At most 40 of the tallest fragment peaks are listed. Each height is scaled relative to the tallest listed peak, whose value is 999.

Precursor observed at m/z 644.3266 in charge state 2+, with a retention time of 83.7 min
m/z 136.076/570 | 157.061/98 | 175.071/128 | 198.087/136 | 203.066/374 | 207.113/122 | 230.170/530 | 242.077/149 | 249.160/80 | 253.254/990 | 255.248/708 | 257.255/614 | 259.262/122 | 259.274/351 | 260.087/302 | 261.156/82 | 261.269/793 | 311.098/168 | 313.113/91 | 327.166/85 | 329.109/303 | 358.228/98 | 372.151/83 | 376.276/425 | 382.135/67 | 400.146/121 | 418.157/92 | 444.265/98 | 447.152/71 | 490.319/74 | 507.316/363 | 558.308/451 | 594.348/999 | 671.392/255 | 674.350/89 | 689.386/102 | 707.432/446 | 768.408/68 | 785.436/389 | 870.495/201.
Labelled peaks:
136.076: imm(Y)
175.071: a2
203.066: b2
230.170: whole tag
242.077: b3-H2O
260.087: b3
329.109: b4-H2O
376.276: y1
400.146: b5-H2O
418.157: b5
507.316: y2
594.348: y3
707.432: y4
870.495: y5
Hits:
1. SDGSAYISMK(+229.16) (near certain)
Molecular formula: C52[13C]4H91N12[15N]O19S | Calculated monoisotopic mass: 1286.6379 Da | Error: +0.5 ppm | Explained intensity: 44% | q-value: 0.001 | Measured neutral mass: 1286.639 Da | Order not shown by the fragments: S1-D2, S4-A5

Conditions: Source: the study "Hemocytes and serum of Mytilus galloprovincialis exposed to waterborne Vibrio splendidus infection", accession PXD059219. Taxonomy: Mytilus galloprovincialis. Sample details: run type: fraction series; material: hemocytes; tmt mix: 5 control and 5 Vibrio splendidus infected pools; fraction: high pH fraction 3. The peptides come from proteins digested with trypsin. Acquisition instrument: LTQ Orbitrap Elite.